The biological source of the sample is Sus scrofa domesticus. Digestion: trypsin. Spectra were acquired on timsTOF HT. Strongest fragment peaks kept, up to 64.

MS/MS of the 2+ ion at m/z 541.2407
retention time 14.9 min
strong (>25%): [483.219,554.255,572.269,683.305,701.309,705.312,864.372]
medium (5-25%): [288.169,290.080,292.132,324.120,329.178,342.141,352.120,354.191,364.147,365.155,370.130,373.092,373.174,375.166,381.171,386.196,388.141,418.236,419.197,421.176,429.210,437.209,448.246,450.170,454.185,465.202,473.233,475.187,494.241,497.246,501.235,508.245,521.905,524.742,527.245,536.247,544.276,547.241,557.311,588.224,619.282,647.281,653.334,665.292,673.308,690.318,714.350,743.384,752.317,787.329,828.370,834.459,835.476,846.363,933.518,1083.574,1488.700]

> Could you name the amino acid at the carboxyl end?
Alanine, i.e. A.

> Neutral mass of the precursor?
That works out to 1080.467 Da: (m/z − 1.00728) × 2.

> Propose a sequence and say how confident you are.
{"EGGGSLAEYQA": "secure, 99%"}

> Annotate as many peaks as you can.
y3: 381.171
b5: 388.141
b6: 501.235
b7: 572.269
b8: 701.309
b9: 864.372
y3-NH3: 364.147
b5-H2O: 370.130
b6-H2O: 483.219
b7-H2O: 554.255
b8-H2O: 683.305
b9-H2O: 846.363
a6: 473.233